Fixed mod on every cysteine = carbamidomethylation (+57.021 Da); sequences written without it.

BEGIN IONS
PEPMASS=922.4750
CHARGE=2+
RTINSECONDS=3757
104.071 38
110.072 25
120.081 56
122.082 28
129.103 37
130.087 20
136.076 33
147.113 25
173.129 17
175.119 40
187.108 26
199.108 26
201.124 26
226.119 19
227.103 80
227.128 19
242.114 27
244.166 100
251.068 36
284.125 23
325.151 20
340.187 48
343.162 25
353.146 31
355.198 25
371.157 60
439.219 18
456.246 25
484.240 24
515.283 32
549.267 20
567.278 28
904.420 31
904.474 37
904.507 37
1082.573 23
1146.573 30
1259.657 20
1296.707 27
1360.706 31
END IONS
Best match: SGPELTIEM(+15.99)ILQ(+0.98)AAQ(+0.98)PK
P(correct): 0.95
Explained intensity: 51%
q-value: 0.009
Order not fixed by the main ion series: S1-P3, E8-Q12, A13-Q15
Ion assignments: 129.103 y1-H2O; 130.087 y1-NH3; 147.113 y1; 242.114 b3; 244.166 y2; 284.125 int. GPE; 340.187 int. PEL; 343.162 a4; 353.146 b4-H2O; 355.198 y3-H2O; 371.157 b4; 456.246 a5; 484.240 b5; 515.283 y5; 567.278 b6-H2O; 1082.573 y10-CH4SO; 1146.573 y10; 1259.657 y11; 1296.707 y12-CH4SO; 1360.706 y12

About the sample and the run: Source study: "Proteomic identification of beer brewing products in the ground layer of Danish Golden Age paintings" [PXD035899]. Palaeoproteomic analysis of the ground layer of canvas paintings from the Danish Golden Age, to identify the protein-based materials used. Samples from ten paintings were digested and measured by LC-MS/MS alongside laboratory blanks, and the data were also processed with a metabolomics workflow. The digest was prepared with trypsin. MS/MS on Q Exactive HF, fragmentation by HCD.